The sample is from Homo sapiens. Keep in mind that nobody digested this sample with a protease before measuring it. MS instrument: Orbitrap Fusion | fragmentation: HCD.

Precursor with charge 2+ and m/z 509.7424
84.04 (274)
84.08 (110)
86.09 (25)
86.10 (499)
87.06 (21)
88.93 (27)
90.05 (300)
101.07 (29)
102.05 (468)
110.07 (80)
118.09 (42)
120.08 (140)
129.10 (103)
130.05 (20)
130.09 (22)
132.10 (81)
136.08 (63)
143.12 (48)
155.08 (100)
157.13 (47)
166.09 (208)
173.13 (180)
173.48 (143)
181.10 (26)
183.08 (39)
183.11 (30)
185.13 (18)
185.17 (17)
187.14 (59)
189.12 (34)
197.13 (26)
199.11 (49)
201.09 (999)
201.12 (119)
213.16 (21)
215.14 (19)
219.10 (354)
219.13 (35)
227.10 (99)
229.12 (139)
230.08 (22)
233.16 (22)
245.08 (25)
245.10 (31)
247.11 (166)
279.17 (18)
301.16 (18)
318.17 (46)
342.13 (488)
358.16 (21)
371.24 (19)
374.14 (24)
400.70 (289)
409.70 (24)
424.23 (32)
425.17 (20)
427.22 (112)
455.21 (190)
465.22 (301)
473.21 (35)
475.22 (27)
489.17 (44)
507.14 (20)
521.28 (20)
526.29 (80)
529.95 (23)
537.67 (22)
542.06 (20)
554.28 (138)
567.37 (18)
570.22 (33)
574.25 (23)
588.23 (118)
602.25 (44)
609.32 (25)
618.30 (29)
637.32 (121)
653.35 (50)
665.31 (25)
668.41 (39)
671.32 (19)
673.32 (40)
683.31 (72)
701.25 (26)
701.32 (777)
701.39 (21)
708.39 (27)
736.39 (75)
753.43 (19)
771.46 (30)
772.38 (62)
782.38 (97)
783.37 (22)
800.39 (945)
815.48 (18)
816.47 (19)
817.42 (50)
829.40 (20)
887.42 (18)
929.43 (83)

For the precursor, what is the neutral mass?
First m/z − 1.00728, then × 2: 1017.470 Da.

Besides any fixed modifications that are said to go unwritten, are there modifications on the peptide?
Yes. What should be reported: oxidation on M2.

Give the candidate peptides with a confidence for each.
1) VM[+15.9949]PEDLVEA (confidence 0.99)

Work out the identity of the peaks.
y2-18 = 201.09; b7 = 800.39; b6 = 701.32; imm. L/I = 86.10; int PED = 342.13; imm. E = 102.05; y2 = 219.10; y1 = 90.05; imm. E-18 = 84.04; int PEDL = 455.21; b2 = 247.11; int DL = 229.12; int PEDLV = 554.28; b6-64 = 637.32; int DL-28 = 201.12; b5 = 588.23; int PE = 227.10; b7-18 = 782.38; b8 = 929.43; b7-64 = 736.39; b6-18 = 683.31; int PE-28 = 199.11; y3 = 318.17; int M[+15.9949]PED = 489.17; a6 = 673.32; b4 = 473.21; b5-18 = 570.22; int M[+15.9949]P = 245.10; b2-64 = 183.11; int ED = 245.08; int M[+15.9949]PE = 374.14; int LV = 213.16; int EDL = 358.16; int LV-28 = 185.17

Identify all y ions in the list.
y1, y2 and y3.